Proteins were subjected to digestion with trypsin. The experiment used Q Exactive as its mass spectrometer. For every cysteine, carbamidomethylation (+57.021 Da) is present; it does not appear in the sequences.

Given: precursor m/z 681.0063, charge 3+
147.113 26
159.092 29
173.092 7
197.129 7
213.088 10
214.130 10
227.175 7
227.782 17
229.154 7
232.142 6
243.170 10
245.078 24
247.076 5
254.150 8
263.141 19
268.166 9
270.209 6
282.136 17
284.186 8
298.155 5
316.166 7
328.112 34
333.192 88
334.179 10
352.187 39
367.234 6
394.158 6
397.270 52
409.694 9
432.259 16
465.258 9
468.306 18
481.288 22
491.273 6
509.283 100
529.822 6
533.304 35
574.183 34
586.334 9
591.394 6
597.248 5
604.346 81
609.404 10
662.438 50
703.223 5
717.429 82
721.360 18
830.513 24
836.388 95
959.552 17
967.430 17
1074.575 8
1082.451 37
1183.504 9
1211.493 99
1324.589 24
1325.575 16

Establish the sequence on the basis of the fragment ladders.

Precursor m/z 681.0063 at 3+ works out to 2039.997 Da neutral mass.

From the C-terminus, the y series, with water plus one proton (19.018) as its origin:
y1 147.113: +128.095 = K
y2 333.192: +186.079 = W
y3 432.259: +99.067 = V
y4 533.304: +101.045 = T
y5 604.346: +71.042 = A
y6 717.429: +113.083 = L/I
y7 830.513: +113.084 = L/I
y8 959.552: +129.039 = E
y9 1074.575: +115.023 = D
Beyond the last y ion, up to the whole peptide (MH+): 966.43 = an open gap

b series | from N-terminus | start H+ (1.007):
b2 214.130: +213.123 = perhaps G + R, or N + V (order unknown)
b? 509.283: +295.153 = an open gap
b? 721.360: +212.077 = perhaps D + P (order unknown)
b? 836.388: +115.028 = D
b? 967.430: +131.042 = M
b? 1082.451: +115.021 = D
b? 1211.493: +129.042 = E
b? 1324.589: +113.096 = L/I

Combined: {213.123}{295.153}{212.077}DMDELLATVWK. These steps give only the mass of each gap. Each L may be isoleucine.

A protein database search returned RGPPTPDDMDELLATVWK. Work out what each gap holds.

213.123: RG, 213.123 by calculation
295.153: PPT, 295.153 by calculation
212.077: PD, 212.080 by calculation
The whole peptide comes to 2039.999 Da, against 2039.997 measured.

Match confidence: very strong, 99%
Identified fragments: 509.283 [b5] | 1211.493 [b11] | 836.388 [b8] | 333.192 [y2] | 717.429 [y6] | 604.346 [y5] | 1082.451 [b10] | 533.304 [y4] | 574.183 [PDDMD internal] | 328.112 [PDD internal] | 159.092 [immonium W] | 147.113 [y1] | 830.513 [y7] | 245.078 [DE internal] | 1324.589 [b12] | 481.288 [a5] | 721.360 [b7] | 959.552 [y8] | 967.430 [b9] | 432.259 [y3] | 214.130 [b2] | 213.088 [PD internal] | 1183.504 [a11] | 409.694 [b8-H2O^2] | 586.334 [y5-H2O] | 1074.575 [y9] | 173.092 [AT internal] | 316.166 [y2-NH3] | 227.175 [LL internal] | 491.273 [b5-H2O] | 597.248 [b11-H2O^2] | 703.223 [PDDMDE internal] | 247.076 [DM internal]